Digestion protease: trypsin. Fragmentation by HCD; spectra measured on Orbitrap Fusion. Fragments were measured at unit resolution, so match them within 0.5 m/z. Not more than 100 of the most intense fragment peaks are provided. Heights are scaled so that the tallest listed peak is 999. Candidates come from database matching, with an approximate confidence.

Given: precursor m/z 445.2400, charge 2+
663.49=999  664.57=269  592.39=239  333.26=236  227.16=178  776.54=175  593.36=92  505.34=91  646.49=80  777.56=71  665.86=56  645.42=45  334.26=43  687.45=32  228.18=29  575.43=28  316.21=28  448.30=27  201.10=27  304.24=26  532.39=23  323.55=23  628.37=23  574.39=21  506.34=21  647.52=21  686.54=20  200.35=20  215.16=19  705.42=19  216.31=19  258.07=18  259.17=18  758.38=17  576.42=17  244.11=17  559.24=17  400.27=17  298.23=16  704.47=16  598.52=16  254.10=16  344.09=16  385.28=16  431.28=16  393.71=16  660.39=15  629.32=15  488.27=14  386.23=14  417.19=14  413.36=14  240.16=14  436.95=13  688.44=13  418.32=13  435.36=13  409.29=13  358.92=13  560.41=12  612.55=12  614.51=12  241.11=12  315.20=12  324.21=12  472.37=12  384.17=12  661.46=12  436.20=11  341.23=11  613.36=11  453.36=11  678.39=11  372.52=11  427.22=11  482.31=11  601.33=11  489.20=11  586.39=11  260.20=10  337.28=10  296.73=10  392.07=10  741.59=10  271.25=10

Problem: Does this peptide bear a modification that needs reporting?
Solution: No, there is none to report.

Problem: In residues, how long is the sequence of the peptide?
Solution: A total of 9 residues.

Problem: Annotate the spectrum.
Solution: 333.26 (y3 +GTR); 448.30 (y4 +D); 505.34 (y5 +G); 592.39 (y6 +S); 663.49 (y7 +A); 776.54 (y8 +L); 227.16 (b2 +LL); 316.21 (y3-NH3); 574.39 (y6-H2O); 575.43 (y6-NH3); 645.42 (y7-H2O); 687.45 (a8); 506.34 (y5 M+1); 593.36 (y6 M+1); 664.57 (y7 M+1); 777.56 (y8 M+1)

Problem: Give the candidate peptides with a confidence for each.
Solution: LLASGDGTR (0.99)

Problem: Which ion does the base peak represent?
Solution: For m/z 663.49, the assignment is y7: the last 7 residues (ASGDGTR), charge 1+.